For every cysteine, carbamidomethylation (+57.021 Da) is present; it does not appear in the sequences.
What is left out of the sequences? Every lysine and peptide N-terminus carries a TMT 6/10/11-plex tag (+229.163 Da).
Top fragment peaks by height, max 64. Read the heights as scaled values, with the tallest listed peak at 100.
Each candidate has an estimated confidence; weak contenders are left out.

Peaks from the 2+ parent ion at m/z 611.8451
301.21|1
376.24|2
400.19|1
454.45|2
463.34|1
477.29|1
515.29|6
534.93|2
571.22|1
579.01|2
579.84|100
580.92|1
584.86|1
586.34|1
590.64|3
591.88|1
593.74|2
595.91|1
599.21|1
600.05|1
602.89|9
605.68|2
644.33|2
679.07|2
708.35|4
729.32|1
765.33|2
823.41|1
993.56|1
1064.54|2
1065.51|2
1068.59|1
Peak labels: y1 +K at 376.24, y4 +AM(ox)N at 708.35, b3 +AVD at 515.29, b4 +A at 586.34, p-H2O^2 at 602.89
Proposed peptide: AVDAM(ox)NK
Confidence: good, 90%
Molecular formula: C46[13C]8H93N11[15N]2O16S
Calculated mass: 1221.6793 Da
Intensity explained: 13%
Cleavages seen: 3 of 6
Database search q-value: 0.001
Residues the ladder does not order: A1-D3, M5-N6

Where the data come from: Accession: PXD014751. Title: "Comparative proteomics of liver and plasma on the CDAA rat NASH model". The material is from Rattus norvegicus. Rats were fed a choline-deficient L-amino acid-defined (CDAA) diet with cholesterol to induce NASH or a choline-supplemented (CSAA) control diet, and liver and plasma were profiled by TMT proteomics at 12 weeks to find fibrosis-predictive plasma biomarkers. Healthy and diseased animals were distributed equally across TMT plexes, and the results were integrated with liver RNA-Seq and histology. Proteins were subjected to digestion with trypsin. Fragmentation: CID; instrument: Orbitrap Fusion Lumos. Fragment m/z values are accurate only to about 0.5.